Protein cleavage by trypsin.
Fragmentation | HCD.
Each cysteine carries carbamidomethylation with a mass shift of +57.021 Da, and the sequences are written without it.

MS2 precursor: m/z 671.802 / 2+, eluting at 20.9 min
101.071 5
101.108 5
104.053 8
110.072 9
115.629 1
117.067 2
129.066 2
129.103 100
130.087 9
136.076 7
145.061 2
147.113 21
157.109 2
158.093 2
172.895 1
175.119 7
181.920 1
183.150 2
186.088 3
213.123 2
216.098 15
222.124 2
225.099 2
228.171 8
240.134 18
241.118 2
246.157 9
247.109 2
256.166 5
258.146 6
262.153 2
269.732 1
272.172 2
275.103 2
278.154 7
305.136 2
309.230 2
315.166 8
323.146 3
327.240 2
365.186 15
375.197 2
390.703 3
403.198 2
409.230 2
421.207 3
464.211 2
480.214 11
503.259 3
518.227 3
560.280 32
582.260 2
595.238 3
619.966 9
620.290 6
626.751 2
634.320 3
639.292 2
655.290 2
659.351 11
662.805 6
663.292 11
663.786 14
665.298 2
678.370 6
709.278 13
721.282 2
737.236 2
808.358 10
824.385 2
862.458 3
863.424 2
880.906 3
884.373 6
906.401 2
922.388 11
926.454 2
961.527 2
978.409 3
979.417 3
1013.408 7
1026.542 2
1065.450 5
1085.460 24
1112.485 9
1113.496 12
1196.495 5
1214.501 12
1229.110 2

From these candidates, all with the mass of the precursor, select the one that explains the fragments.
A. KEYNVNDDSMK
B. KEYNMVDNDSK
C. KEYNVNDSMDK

Candidate A.

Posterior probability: 99%
Explained peaks:
101.108,a1
104.053,imm. M
129.103,y1-H2O
130.087,y1-NH3
136.076,imm. Y
147.113,y1
240.134,b2-H2O
241.118,b2-NH3
258.146,b2
278.154,y2
365.186,y3
403.198,b3-H2O
421.207,b3
480.214,y4
518.227,b4-NH3
595.238,y5
634.320,b5
662.805,precursor-H2O++
663.292,precursor-NH3++
709.278,y6
808.358,y7
922.388,y8
978.409,b8
979.417,b8 isotope
1065.450,b9
1085.460,y9
1196.495,b10
1214.501,y10
Probable co-eluting peptide: TNVVTM[Oxidation]PTAHPR [z=2] - y1 175.119, b2 216.098, y2 272.172, b3 315.166, y3 409.230, y6 678.370, y8 926.454